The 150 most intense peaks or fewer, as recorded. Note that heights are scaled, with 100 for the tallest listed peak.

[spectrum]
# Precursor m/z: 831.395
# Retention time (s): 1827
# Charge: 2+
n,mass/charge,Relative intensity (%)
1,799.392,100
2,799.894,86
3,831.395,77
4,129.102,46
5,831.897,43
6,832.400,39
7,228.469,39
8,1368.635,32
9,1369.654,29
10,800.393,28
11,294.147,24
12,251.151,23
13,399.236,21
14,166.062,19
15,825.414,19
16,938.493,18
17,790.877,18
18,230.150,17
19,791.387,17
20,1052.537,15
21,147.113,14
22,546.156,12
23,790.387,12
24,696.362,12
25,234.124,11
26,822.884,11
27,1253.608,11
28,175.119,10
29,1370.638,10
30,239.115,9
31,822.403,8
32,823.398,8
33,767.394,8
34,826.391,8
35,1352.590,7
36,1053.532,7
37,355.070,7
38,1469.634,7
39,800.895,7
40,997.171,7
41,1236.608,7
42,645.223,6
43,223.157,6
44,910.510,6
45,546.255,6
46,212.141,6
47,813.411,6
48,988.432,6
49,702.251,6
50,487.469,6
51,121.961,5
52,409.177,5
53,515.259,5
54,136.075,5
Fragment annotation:
precursor-CH4SO^2 799.392
precursor-CH4SO^2 M+1 799.894
precursor^2 831.395
y1-H2O 129.102
precursor^2 M+1 831.897
precursor^2 M+2 832.400
b12 1368.635
precursor-CH4SO^2 M+2 800.393
y2 294.147
b3 399.236
b7 825.414
b8 938.493
y2-CH4SO 230.150
b9 1052.537
y1 147.113
b6 696.362
precursor-NH3^2 822.884
b11 1253.608
precursor-H2O^2 822.403
b9 M+1 1053.532
precursor-CH4SO^2 M+3 800.895
b11-NH3 1236.608
y5-CH4SO 546.255
y3 409.177
Likeliest peptide: RIEPAEELNSNDM[+15.9949]K [99%]
Elemental formula: C67H112N20O27S | Calculated mass: 1660.7726 Da | Intensity explained: 67% | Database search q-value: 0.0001 | From protein: Proliferation marker protein Ki-67 (MKI67, P46013) | Species: Homo sapiens | Precursor neutral mass: 1660.775 Da | Order not shown by the fragments: R1-E3, P4-E6, S10-N11

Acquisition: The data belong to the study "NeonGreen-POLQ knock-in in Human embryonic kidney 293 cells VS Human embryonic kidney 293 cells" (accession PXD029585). Sampled organism(s): Homo sapiens. Sample details: strain: HEK-293T; material: nuclear extract; extract: mNeonGreen-Trap immunoprecipitation. Digestion was done with trypsin. Instrument and fragmentation method: Orbitrap Exploris 480, HCD.